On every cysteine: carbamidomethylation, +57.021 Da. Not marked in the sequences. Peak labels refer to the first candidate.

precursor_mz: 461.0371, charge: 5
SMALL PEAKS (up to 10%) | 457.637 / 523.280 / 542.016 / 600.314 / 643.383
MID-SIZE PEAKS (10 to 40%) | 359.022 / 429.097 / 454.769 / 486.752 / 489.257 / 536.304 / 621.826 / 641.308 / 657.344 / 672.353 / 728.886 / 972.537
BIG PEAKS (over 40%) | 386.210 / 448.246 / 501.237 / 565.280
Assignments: [(386.210, "y6++"), (501.237, "y8++"), (565.280, "y9++"), (621.826, "y10++"), (672.353, "y11++"), (728.886, "y12++"), (641.308, "y5-NH3"), (457.637, "precursor-NH3^5")]
Peptide call: M[Oxidation]GKPGQTEITLKDDLPDRDR (probable, 90%)
Molecular formula: C95H161N29O35S
Theoretical neutral mass: 2300.1431 Da
Mass error: +2.6 ppm
Backbone bonds with an ion: 6 of 19
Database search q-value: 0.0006
Measured neutral mass: 2300.149 Da

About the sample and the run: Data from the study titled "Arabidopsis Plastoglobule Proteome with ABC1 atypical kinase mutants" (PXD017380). The sample derives from Arabidopsis thaliana. Sample conditions: strain: Col-0; time: 2.5 weeks growth; medium: soil, 16 hour photoperiod. Protease used: trypsin. Measurements were performed with Q Exactive as the instrument.